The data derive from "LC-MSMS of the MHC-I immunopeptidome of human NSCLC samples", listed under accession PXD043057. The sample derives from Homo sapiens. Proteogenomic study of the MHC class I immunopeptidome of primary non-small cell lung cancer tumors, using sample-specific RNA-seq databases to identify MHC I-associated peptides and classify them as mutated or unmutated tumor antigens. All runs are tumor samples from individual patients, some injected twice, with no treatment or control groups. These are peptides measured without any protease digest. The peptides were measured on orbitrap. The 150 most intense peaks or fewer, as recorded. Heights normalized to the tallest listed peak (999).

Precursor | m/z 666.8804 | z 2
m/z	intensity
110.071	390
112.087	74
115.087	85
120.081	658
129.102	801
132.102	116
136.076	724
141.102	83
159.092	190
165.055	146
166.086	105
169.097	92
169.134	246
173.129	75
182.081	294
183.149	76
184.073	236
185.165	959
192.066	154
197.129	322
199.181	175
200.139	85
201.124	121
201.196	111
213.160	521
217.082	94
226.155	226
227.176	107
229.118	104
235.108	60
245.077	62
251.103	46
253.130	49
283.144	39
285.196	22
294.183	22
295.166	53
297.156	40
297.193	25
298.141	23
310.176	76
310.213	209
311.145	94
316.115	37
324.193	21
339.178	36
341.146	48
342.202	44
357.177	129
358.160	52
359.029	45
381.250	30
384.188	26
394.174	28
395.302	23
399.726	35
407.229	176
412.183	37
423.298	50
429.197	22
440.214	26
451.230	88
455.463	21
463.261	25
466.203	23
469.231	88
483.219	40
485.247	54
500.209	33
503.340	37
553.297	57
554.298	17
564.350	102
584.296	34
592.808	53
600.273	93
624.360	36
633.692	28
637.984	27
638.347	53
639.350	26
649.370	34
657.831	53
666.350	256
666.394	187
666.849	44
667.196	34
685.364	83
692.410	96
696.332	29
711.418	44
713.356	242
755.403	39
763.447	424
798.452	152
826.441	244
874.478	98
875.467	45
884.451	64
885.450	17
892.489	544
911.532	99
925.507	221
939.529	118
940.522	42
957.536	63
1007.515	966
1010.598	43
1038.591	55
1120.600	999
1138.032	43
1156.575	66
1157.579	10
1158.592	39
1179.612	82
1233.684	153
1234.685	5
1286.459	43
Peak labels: 182.081 = y1; 295.166 = y2; 564.350 = y4; 692.410 = y5; 763.447 = y6; 892.489 = y7; 1007.515 = y8; 1120.600 = y9; 1233.684 = y10; 213.160 = b2; 925.507 = b8; 463.261 = b8++; 1038.591 = b9; 874.478 = y7-H2O; 875.467 = y7-NH3; 185.165 = a2; 1010.598 = a9; 199.181 = internal LL-CO; 201.124 = internal LD-CO; 217.082 = internal DE-CO; 227.176 = internal LL; 229.118 = internal LD; 245.077 = internal DE; 316.115 = internal DEA; 342.202 = internal LLD; 358.160 = internal LDE; 429.197 = internal LDEA; 485.247 = internal EAQR; 112.087 = immonium R-NH3; 136.076 = immonium Y; 1234.685 = y10 M+1
Putative IDs:
- VLLDEAQRLLY | almost certain
Formula: C61H101N15O18
Calculated monoisotopic mass: 1331.7449 Da
Intensity explained: 46%